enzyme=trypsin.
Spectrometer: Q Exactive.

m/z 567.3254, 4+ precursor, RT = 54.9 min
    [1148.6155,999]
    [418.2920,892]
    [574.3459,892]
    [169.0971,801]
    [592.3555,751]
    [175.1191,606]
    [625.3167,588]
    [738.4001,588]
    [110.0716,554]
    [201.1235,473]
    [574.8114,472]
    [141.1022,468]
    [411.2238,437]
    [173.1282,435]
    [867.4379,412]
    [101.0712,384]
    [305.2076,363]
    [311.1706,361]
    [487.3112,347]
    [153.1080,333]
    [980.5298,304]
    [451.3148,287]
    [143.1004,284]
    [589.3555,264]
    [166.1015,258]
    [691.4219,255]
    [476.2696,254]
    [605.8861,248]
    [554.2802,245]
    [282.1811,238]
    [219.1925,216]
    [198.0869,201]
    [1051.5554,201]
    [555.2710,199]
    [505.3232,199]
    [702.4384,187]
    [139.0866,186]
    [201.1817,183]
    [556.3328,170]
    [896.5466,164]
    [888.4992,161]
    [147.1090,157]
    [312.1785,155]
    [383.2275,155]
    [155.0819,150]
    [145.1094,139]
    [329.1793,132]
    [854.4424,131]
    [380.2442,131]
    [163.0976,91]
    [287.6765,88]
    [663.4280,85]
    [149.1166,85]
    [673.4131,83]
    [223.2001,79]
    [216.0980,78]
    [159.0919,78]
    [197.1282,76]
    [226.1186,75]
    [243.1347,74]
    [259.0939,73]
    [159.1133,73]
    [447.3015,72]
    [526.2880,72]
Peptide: [+304.2054]-ISSVQSIVPALEIANQHR - 99%
Modifications: an iTRAQ 8-plex tag on the N-terminus; Calculated monoisotopic mass: 2265.2748 Da; Mass error: -1.0 ppm; Intensity explained: 71%; Measured neutral mass: 2265.272 Da
Ions assigned: 175.1191 y(1); 312.1785 y(2); 554.2802 y(4); 625.3167 y(5); 738.4001 y(6); 867.4379 y(7); 980.5298 y(8); 1051.5554 y(9); 526.2880 y(9)(2+); 1148.6155 y(10); 574.8114 y(10)(2+); 418.2920 b(1); 505.3232 b(2); 592.3555 b(3); 691.4219 b(4); 487.3112 b(2)-18; 574.3459 b(3)-18; 673.4131 b(4)-18; 888.4992 b(6)-18; 141.1022 internal-PA-28; 169.0971 internal-PA; 173.1282 internal-SI-28; 197.1282 internal-VP; 198.0869 internal-QS-18; 201.1235 internal-SI; 216.0980 internal-QS; 243.1347 internal-LE; 282.1811 internal-PAL; 311.1706 internal-QSI-18; 329.1793 internal-QSI; 411.2238 internal-PALE; 101.0712 imm(Q); 110.0716 imm(H)